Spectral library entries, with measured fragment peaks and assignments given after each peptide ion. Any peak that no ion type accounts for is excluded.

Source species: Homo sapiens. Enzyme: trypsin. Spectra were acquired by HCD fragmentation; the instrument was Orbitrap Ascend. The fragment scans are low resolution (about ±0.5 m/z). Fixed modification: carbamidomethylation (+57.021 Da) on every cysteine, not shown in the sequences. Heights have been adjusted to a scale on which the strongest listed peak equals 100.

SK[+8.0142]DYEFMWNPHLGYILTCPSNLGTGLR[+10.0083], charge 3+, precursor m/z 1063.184
- 185.1	15 <y1>
- 224.1	17 <b2>
- 339.1	16 <b3>
- 502.2	13 <b4>
- 513.3	12 <y5>
- 613.4	48 <b5-H2O>
- 614.3	19 <b5-H2O M+1>
- 631.3	18 <b5>
- 706.4	13 <y13^2+>
- 722.5	24 <y7-H2O or b11^2+>
- 807.4	16 <b13^2+ or y15-H2O^2+>
- 827.5	14 <y8>
- 888.8	29 <b14^2+>
- 906.6	12 <y9-H2O>
- 909.4	16 <b7>
- 924.6	100 <y9>
- 925.7	17 <y9 M+1>
- 941.5	15 <y17^2+>
- 945.6	18 <b15^2+>
- 989.9	42 <y18^2+>
- 1047.1	17 <y19^2+>
- 1052.5	12 <b17^2+>
- 1084.6	67 <y10>
- 1085.6	12 <y10 M+1>
- 1095.6	12 <b8>
- 1140.2	27 <y20^2+>
- 1185.7	69 <y11>
- 1186.7	13 <y11 M+1>
- 1205.8	20 <y21^2+>
- 1209.5	22 <b9>
- 1279.3	29 <y22^2+>
- 1298.7	70 <y12>
- 1299.7	21 <y12 M+1>
- 1343.8	21 <y23^2+>
- 1411.8	30 <y13>
- 1425.3	27 <y24^2+>
- 1482.8	34 <y25^2+>
- 1574.7	20 <y14>
- 1631.9	65 <y15>
- 1632.7	13 <y15 M+1>
- 1744.9	26 <y16>
Confidence in the match: 99%

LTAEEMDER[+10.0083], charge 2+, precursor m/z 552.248
- 185.2	12 <y1>
- 187.1	23 <a2>
- 197.0	16 <b2-H2O>
- 215.1	14 <b2>
- 258.1	14 <a3>
- 268.2	12 <b3-H2O>
- 314.1	28 <y2>
- 429.2	11 <y3>
- 495.7	6 <y8^2+>
- 543.3	21 <precursor-H2O^2+>
- 560.3	16 <y4>
- 657.3	7 <b6-H2O>
- 689.3	26 <y5>
- 818.4	40 <y6>
- 889.4	100 <y7>
- 990.5	28 <y8>
Confidence in the match: 99%

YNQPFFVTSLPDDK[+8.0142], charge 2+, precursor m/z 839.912
- 270.2	32 <y2>
- 278.1	30 <b2>
- 378.1	20 <a3>
- 406.2	17 <b3>
- 482.2	29 <y4>
- 692.4	20 <y12-H2O^2+>
- 701.5	36 <y12^2+>
- 783.5	36 <y7>
- 882.5	25 <y8>
- 1273.7	100 <y11>
- 1401.7	20 <y12>
Confidence in the match: 99%

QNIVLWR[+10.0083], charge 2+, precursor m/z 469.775
- 159.1	14 <immonium W>
- 185.1	35 <y1>
- 215.1	9 <a2>
- 225.1	18 <b2-H2O>
- 243.1	10 <b2>
- 338.1	15 <b3-H2O>
- 339.1	17 <b3-NH3>
- 371.2	32 <y2>
- 437.2	8 <b4-H2O>
- 438.2	10 <b4-NH3>
- 460.7	72 <precursor-H2O^2+>
- 466.3	12 <y3-H2O>
- 484.3	100 <y3>
- 583.4	75 <y4>
- 696.5	47 <y5>
- 697.4	8 <y5 M+1>
- 810.5	11 <y6>
Confidence in the match: 99%